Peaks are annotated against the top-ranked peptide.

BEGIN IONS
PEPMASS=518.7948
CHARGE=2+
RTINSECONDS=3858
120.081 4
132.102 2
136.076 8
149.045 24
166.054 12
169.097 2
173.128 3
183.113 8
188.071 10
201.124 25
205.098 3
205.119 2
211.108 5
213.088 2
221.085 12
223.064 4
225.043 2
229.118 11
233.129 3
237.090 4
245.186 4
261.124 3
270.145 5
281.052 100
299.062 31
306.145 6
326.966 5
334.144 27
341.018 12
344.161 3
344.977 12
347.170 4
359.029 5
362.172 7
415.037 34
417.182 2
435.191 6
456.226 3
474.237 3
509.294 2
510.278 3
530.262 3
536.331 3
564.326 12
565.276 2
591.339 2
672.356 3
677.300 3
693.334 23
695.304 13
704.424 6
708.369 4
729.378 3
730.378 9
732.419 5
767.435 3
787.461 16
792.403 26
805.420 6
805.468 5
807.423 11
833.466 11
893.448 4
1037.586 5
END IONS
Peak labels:
132.10	y1
245.19	y2
347.17	b6++
510.28	parent-NH3++
565.28	b5
693.33	b6
792.40	b7
Possible sequences:
- AHQVEQVLL - high
Elemental formula: C46H77N13O14; Calculated mass: 1035.5713 Da; Precursor mass error: +3.6 ppm; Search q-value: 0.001

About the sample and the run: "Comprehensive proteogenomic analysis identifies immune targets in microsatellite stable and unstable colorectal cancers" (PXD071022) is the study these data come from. Species of origin: Homo sapiens. Recorded for this sample: material: primary tumor tissue (colon); clinical group: colorectal adenocarcinoma; extract: HLA class I peptides (W6/32 immunoprecipitation). The experiment did not involve protease digestion of the sample. The instrument was Orbitrap Ascend.